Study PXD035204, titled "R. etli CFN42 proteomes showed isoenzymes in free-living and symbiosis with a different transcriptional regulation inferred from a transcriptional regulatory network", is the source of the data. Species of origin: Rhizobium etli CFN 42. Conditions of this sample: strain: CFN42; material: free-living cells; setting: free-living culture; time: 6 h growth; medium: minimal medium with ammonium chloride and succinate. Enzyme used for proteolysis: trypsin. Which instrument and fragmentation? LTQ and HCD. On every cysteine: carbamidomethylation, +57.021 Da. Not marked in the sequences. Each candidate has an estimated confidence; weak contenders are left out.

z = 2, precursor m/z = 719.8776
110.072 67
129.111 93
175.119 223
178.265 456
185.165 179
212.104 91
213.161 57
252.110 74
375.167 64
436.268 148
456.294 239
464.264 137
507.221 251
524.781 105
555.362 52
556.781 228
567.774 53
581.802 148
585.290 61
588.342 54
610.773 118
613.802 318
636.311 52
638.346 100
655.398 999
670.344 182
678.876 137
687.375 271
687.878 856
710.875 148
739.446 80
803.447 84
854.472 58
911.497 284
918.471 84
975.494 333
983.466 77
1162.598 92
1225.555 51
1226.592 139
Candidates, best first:
* VLGGHGDTM[Oxidation]VPLAR, 0.99
Modifications: oxidation on M9
Elemental formula: C61H103N19O19S
Monoisotopic mass: 1437.7398 Da
Precursor mass error: +0.6 ppm
Intensity explained: 64%
Bonds covered: 10 of 13
Neutral mass: 1437.741 Da
Specificity: one end was not made by the enzyme
Fragment ions: imm H at 110.072 | y1+ at 175.119 | a2+ at 185.165 | b2+ at 213.161 | GGH internal at 252.110 | a5+ at 436.268 | y4+ at 456.294 | b5+ at 464.264 | y10-CH4SO++ at 524.781 | y5+ at 555.362 | y10++ at 556.781 | y12-CH4SO++ at 581.802 | y11++ at 585.290 | y12++ at 613.802 | b7+ at 636.311 | y13-CH4SO++ at 638.346 | y13++ at 670.344 | prec-CH4SO++ at 687.878 | prec-H2O++ at 710.875 | y7-CH4SO+ at 739.446 | y7+ at 803.447 | y8-CH4SO+ at 854.472 | y9-CH4SO+ at 911.497 | y8+ at 918.471 | y9+ at 975.494 | b10+ at 983.466 | y12-CH4SO+ at 1162.598 | y12+ at 1226.592